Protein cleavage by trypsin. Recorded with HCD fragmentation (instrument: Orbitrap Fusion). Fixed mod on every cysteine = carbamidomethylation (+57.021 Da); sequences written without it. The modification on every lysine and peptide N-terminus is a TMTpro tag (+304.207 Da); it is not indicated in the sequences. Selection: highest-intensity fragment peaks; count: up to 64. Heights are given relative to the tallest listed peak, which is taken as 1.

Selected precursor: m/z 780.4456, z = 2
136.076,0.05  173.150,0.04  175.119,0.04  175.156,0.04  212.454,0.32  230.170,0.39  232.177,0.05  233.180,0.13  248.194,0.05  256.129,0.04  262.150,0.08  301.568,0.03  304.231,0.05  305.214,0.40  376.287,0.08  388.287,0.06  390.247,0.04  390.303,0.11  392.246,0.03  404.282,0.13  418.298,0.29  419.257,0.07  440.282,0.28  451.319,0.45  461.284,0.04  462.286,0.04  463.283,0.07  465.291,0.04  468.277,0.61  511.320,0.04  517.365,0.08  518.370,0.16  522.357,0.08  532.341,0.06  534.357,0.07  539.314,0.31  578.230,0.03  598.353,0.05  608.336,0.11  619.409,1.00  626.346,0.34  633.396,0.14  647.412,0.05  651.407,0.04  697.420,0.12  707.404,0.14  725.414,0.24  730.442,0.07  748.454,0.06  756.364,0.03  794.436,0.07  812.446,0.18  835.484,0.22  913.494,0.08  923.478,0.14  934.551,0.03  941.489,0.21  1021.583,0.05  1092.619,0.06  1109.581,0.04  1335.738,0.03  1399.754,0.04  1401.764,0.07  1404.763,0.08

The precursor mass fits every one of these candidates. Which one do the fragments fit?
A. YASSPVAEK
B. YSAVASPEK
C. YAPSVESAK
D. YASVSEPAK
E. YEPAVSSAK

D, that is, YASVSEPAK. b and y ions matched to peaks: 9 for A, 8 for B, 8 for C, 15 for D and 5 for E.

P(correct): 90%
Peak annotations: 619.409: y3; 468.277: b1; 451.319: y1; 305.214: intact tag; 626.346: b3; 539.314: b2; 440.282: a1; 725.414: b4; 835.484: y5; 941.489: b6; 812.446: b5; 923.478: b6-H2O; 707.404: b4-H2O; 697.420: a4; 608.336: b3-H2O; 522.357: y2; 913.494: a6; 794.436: b5-H2O; 730.442: y4-H2O; 748.454: y4; 1092.619: y8; 1021.583: y7; 136.076: imm Y; 598.353: a3; 1109.581: b8; 511.320: a2; 934.551: y6